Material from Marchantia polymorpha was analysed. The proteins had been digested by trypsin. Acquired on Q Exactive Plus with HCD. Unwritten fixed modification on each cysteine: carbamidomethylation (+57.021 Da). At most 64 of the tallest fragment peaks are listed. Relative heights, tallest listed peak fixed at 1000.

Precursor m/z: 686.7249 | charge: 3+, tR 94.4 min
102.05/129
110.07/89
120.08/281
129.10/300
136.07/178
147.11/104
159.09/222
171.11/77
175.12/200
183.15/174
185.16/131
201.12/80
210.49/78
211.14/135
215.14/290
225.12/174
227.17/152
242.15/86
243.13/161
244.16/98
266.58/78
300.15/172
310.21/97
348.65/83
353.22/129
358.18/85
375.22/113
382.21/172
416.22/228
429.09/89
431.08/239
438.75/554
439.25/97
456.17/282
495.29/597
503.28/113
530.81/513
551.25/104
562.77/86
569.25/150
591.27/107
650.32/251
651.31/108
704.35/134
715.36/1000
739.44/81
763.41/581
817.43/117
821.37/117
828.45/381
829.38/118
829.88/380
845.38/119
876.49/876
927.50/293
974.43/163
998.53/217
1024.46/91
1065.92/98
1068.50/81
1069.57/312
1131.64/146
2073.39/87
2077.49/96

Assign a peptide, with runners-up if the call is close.
VHGADAVLLIAAVLPDQDLK [99%]

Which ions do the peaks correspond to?
* 110.07 = imm H
* 129.10 = y(1)-H2O
* 147.11 = y(1)
* 171.11 = int(AV)
* 183.15 = int(LP-CO)
* 211.14 = int(LP)
* 227.17 = int(LL)
* 242.15 = int(AAV)
* 310.21 = int(VLP)
* 358.18 = y(6)²⁺
* 375.22 = y(3)
* 382.21 = b(8)²⁺
* 438.75 = b(9)²⁺
* 456.17 = int(PDQD)
* 495.29 = b(10)²⁺
* 503.28 = y(4)
* 530.81 = b(11)²⁺
* 551.25 = b(6)
* 569.25 = int(PDQDL)
* 650.32 = b(7)
* 715.36 = y(6)
* 763.41 = b(8)
* 828.45 = y(7)
* 876.49 = b(9)
* 927.50 = y(8)
* 998.53 = y(9)
* 1069.57 = y(10)
* 1131.64 = b(12)

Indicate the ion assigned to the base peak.
That peak, m/z 715.36, is y(6): the last 6 residues (PDQDLK), charge 1+.

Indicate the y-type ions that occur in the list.
y1, y3, y4, y6, y7, y8, y9 and y10.